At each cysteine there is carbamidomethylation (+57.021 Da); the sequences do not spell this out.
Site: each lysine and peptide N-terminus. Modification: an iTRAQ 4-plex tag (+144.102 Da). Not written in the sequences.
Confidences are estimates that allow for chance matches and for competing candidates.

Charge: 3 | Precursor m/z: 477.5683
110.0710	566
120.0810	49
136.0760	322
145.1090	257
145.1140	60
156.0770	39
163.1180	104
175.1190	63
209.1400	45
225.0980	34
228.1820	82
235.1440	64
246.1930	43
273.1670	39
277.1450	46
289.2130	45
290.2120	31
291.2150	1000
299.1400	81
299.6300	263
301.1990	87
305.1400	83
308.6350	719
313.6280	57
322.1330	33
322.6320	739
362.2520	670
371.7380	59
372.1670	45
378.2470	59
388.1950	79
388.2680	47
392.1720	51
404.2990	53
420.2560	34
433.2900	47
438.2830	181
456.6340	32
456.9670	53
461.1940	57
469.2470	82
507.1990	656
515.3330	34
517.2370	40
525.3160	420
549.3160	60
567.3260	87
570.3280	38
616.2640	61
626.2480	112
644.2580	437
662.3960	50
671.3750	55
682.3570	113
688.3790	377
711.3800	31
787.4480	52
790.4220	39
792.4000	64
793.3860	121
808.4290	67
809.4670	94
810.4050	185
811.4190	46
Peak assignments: 291.2150 y1+ | 322.6320 b4++ | 362.2520 y2+ | 507.1990 b3+ | 110.0710 H immonium | 644.2580 b4+ | 525.3160 y3+ | 688.3790 y4+ | 136.0760 Y immonium | 145.1090 cleaved tag | 626.2480 b4-H2O+ | 305.1400 b1+ | 616.2640 a4+ | 313.6280 b4-H2O++ | 787.4480 y5+ | 392.1720 b2+ | 277.1450 a1+ | 372.1670 b5++
Ranking:
1. CSN(deam)HVYYAK | 0.99
Error: -5.1 ppm | Share of listed intensity explained: 61% | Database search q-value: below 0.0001 | Species: Mus musculus | Measured neutral mass: 1429.683 Da

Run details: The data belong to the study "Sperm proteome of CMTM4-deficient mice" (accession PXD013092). The sample analysed here came from Mus musculus. Sample conditions: material: sperm; itraq mix: Cmtm4 knockout and wild type. The digestion used trypsin. Measurements were performed with Q Exactive as the instrument.